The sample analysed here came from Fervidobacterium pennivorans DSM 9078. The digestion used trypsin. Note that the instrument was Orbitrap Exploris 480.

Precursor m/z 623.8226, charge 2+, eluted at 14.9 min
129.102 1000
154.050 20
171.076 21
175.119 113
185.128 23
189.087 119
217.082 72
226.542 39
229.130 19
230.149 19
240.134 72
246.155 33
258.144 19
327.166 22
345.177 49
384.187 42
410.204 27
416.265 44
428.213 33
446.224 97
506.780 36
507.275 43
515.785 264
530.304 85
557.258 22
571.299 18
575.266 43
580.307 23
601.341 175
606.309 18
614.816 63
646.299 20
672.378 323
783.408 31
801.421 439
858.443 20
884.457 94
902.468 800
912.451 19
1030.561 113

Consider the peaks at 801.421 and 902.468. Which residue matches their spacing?
Observed difference: 101.047. Matching residue: threonine (T). Residue mass: 101.048.

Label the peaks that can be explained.
175.12 y1, 246.16 y2, 416.27 y4, 530.30 y5, 601.34 y6, 672.38 y7, 801.42 y8, 902.47 y9, 1030.56 y10, 515.79 y10^2, 580.31 y11^2, 217.08 b2, 345.18 b3, 446.22 b4, 575.27 b5, 646.30 b6, 229.13 y2-NH3, 783.41 y8-H2O, 884.46 y9-H2O, 506.78 y10-H2O^2, 507.28 y10-NH3^2, 571.30 y11-H2O^2, 327.17 b3-H2O, 428.21 b4-H2O, 557.26 b5-H2O, 189.09 a2, 614.82 prec-H2O^2, 185.13 int. IA, 230.15 int. KT, 240.13 int. EK-H2O, 258.14 int. EK

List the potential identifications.
* SEKTEAANGIAR, high

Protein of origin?
Amino acid/amide ABC transporter substrate-binding protein, HAAT family (Ferpe_1498, H9UDH4), residues 70 to 81.

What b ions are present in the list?
b2, b3, b4, b5 and b6.